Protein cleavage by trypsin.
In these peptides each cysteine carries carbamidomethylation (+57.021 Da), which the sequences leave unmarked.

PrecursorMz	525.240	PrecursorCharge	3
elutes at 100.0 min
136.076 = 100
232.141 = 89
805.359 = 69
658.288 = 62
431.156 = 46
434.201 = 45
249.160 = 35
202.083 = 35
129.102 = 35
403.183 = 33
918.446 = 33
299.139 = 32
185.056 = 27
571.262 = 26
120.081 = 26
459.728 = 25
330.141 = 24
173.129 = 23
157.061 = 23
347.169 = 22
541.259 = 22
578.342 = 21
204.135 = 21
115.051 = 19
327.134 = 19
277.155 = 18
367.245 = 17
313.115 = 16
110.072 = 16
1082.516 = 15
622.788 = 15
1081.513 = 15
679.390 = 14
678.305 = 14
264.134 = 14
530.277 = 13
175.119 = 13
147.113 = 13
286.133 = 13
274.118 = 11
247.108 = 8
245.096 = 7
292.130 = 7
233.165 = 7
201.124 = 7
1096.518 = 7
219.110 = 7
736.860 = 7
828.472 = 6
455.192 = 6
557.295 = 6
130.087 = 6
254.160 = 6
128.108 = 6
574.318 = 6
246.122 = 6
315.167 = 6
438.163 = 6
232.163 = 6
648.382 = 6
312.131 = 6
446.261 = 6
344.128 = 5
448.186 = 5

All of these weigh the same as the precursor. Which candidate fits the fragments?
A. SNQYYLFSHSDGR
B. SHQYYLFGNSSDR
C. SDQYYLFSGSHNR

A. Matched ions (b and y): 16 for A, 1 for B and 1 for C.

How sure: 99%
Fragment annotation: 110.07: H immonium, 120.08: F immonium, 136.08: Y immonium, 175.12: y1, 185.06: b2-17, 202.08: b2, 232.14: y2, 249.16: internal YL-28, 264.13: internal QY-28, 277.16: internal YL, 286.13: y5^2+, 292.13: internal QY, 299.14: internal YY-28, 312.13: b3-18, 313.12: b3-17, 327.13: internal YY, 330.14: b3, 347.17: y3, 403.18: y7^2+, 434.20: y4, 455.19: internal QYY, 459.73: y8^2+, 541.26: y9^2+, 571.26: y5, 622.79: y10^2+, 658.29: y6, 678.31: y11-17^2+, 805.36: y7, 918.45: y8, 1081.51: y9, 1082.52: y9 iso1